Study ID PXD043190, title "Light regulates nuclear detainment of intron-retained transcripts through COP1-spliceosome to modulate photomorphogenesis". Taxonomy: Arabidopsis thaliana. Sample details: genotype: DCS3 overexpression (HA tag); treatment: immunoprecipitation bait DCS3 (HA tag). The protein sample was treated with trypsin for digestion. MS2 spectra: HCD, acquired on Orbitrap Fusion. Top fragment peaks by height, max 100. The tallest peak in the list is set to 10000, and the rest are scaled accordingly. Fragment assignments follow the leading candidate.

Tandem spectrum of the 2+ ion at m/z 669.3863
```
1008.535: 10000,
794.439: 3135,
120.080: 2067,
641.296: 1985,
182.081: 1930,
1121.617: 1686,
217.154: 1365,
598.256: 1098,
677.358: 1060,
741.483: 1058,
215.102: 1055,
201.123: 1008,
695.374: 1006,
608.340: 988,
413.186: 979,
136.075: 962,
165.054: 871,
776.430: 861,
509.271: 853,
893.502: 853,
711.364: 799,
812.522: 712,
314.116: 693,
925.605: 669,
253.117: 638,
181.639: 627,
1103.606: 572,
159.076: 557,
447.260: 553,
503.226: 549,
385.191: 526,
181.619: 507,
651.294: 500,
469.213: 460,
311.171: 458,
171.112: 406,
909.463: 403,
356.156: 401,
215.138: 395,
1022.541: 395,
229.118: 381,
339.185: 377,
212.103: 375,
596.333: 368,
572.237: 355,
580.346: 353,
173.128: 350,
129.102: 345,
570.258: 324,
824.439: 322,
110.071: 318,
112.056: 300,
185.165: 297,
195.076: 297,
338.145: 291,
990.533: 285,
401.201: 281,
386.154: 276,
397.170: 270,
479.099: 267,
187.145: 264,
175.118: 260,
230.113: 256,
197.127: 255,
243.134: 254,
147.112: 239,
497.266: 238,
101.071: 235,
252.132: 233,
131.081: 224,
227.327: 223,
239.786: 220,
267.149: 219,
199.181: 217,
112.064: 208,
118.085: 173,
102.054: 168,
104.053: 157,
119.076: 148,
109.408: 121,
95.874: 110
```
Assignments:
  1008.535 b10
  794.439 b8
  1121.617 b11
  217.154 y2
  677.358 b7-H2O
  215.102 int(VD)
  201.123 int(DL-CO)
  695.374 b7
  608.340 b6
  776.430 b8-H2O
  509.271 b5
  893.502 b9
  1103.606 b11-H2O
  311.171 int(PNV)
  229.118 int(DL)
  212.103 int(PN)
  580.346 a6
  990.533 b10-H2O
  401.201 int(SVVD)
  197.127 b2
  118.085 y1
Candidate: VPTPNVSVVDLVV [very strong]
Modifications: none
Formula: C61H104N14O19
Monoisotopic mass: 1336.7602 Da
Intensity explained: 48%
Bonds covered: 9 of 12
Specificity: one end was not made by the enzyme